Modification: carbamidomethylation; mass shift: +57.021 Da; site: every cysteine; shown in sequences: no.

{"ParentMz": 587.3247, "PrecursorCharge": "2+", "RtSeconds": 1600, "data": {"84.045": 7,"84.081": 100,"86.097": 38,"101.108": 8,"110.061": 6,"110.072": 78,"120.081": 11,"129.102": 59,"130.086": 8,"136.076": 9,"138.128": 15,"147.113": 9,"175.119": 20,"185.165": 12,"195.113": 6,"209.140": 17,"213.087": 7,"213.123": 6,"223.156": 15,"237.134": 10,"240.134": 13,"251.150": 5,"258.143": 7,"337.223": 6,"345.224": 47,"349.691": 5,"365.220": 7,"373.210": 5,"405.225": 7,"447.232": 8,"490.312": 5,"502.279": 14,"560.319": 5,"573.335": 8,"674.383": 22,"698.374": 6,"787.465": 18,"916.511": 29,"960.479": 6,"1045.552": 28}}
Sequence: KEELTLDGIR - 0.99
PTMs: none; Formula: C50H88N14O18; Calculated mass: 1172.6401 Da; Precursor mass error: -4.5 ppm; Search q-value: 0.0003; Observed mass: 1172.635 Da; Residues the ladder does not order: L6-D7, G8-I9
Peak assignments:
immonium E-H2O	84.045
immonium K-NH3	84.081
immonium L/I	86.097
a1	101.108
y1	175.119
b2-H2O	240.134
b2	258.143
y3	345.224
y5	573.335
y6	674.383
y7	787.465
y8	916.511
y9	1045.552

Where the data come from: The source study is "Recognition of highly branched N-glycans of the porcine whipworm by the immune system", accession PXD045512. Source organism: Trichuris suis. Proteins were subjected to digestion with trypsin. These spectra were measured on Q Exactive.